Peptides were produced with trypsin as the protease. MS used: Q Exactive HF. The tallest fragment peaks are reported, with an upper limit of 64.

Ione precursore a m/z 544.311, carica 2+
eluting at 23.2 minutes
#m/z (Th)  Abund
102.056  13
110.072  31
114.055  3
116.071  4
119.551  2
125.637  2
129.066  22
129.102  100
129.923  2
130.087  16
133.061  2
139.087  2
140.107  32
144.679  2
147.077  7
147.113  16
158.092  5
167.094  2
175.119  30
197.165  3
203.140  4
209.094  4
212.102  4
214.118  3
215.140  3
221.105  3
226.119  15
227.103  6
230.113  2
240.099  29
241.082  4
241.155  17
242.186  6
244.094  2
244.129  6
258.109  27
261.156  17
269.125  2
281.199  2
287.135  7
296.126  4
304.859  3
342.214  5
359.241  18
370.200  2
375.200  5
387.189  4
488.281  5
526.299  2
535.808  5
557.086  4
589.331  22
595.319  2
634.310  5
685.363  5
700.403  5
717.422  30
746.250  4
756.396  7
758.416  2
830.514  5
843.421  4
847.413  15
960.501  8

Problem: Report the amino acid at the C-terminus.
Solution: Residue: lysine (K).

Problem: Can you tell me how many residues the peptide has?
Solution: 9 residues in total.

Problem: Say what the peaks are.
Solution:
  147.113 y1 +K
  261.156 y2 +N
  375.200 y3 +N
  488.281 y4 +L
  589.331 y5 +T
  717.422 y6 +K
  830.514 y7 +I
  258.109 b2 +EQ
  129.102 y1-H2O
  130.087 y1-NH3
  244.129 y2-NH3
  700.403 y6-NH3
  240.099 b2-H2O
  241.082 b2-NH3
  102.056 a1
  230.113 a2

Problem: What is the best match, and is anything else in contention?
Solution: EQIKTLNNK [almost certain, 99%]

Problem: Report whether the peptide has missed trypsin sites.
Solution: 1 altogether: after K4.

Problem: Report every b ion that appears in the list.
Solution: b2.

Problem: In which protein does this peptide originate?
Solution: Keratin, type II cytoskeletal 5 (KRT5, P13647, Homo sapiens), residues 170 to 178 (other genes whose proteins hold it: 3).

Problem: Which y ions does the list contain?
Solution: y1, y2, y3, y4, y5, y6 and y7.